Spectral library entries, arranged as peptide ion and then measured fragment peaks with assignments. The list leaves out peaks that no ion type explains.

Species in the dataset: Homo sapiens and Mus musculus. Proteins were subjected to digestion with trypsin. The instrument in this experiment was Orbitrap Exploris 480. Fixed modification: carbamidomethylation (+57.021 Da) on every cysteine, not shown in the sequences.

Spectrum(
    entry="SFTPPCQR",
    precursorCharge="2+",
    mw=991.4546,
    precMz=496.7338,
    mz=[120.0806,158.0919,175.1186,207.1124,235.1072,280.6337,303.1776,318.1454,329.1602,336.1544,370.6790,463.2073,483.2026,543.2338,560.2607,640.2859,657.3130,758.3608],
    i=[23,8,34,100,39,18,3,2,64,5,6,9,2,6,79,8,86,25],
    ion=["Imm-F","y1-NH3","y1","a2","b2","y4²⁺","y2","b3-H2O","y5²⁺","b3","y6-H2O²⁺","y3","int(PPCQ)","y4-NH3","y4","y5-NH3","y5","y6"]
)
Certainty: 99%

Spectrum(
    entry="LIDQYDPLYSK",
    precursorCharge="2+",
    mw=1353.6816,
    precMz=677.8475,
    mz=[129.1020,130.0861,136.0754,147.1126,183.1488,199.1801,201.1231,211.1437,227.1751,229.1178,234.1443,244.0924,326.1711,342.2024,357.1762,374.2072,379.1988,397.2079,407.1561,461.2394,489.2333,498.2459,510.2925,522.1831,589.3365,607.3448,722.3719,867.4167,885.4321,995.4791,996.4673,1013.4940,1110.5133,1111.4951,1128.5187,1241.6115],
    i=[15,5,12,9,15,100,11,17,20,9,14,23,11,6,3,10,3,29,5,8,6,3,3,8,6,80,13,2,13,2,5,7,2,3,27,4],
    ion=["y1-H2O","y1-NH3","Imm-Y","y1","int(PL-CO)","a2","int(ID-CO)","int(PL)","b2","int(ID)","y2","int(DQ)","int(DPL)","b3","int(IDQ)","int(PLY)","y3-H2O","y3","int(DQY)","int(PLYS)","int(YDPL)","y8-H2O²⁺","y4","int(DQYD)","y5-H2O","y5","y6","y7-H2O","y7","y8-H2O","y8-NH3","y8","y9-H2O","y9-NH3","y9","y10"]
)
Certainty: 99%

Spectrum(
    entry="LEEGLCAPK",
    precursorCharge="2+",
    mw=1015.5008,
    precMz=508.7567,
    mz=[129.1020,130.0860,133.0427,147.1125,215.1385,226.1544,243.1333,244.1650,315.2023,331.1429,411.1884,475.2328,645.3383,756.3703,774.3799,885.4088],
    i=[33,13,19,23,100,11,35,58,23,6,3,18,26,8,44,9],
    ion=["y1-H2O","y1-NH3","Imm-C(cam)","y1","a2","y2-H2O","b2","y2","y3","int(GLC)","b4-H2O","y4","y6","y7-H2O","y7","y8-H2O"]
)
Certainty: 99%